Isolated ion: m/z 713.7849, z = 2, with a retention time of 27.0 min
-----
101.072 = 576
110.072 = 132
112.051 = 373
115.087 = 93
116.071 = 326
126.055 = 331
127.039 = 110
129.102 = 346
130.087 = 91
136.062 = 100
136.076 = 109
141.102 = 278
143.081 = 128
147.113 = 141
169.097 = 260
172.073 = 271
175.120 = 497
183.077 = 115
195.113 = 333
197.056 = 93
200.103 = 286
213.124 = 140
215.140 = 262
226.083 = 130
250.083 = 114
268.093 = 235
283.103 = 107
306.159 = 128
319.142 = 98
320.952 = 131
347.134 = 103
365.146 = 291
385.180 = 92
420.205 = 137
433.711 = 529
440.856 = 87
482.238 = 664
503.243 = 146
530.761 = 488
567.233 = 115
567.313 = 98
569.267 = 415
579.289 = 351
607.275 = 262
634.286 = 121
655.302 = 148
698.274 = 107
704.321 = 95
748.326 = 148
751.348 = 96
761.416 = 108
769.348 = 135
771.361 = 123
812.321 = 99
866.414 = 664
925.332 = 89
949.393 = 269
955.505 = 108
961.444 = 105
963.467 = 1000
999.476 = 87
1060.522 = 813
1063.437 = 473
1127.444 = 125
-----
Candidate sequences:
1. GNQNSNNMM[Oxidation]NMR (moderate)
2. GNQNSNNM[Oxidation]MNMR (very low)
The fragments leave the site open.
Organism: Drosophila melanogaster | Neutral mass: 1425.555 Da
Peak labels under the best match: 101.07 -> immonium Q, 175.12 -> y1, 1063.44 -> y9-CH4SO, 172.07 -> b2, 748.33 -> y6-CH4SO, 503.24 -> y4-CH4SO, 420.21 -> y3, 306.16 -> y2, 1127.44 -> y9, 567.23 -> y4, 283.10 -> b3-NH3, 698.27 -> y5, 812.32 -> y6

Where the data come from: The origin of the sample is Drosophila melanogaster. Enzyme: trypsin. Precursors were fragmented using HCD; instrument: Q Exactive.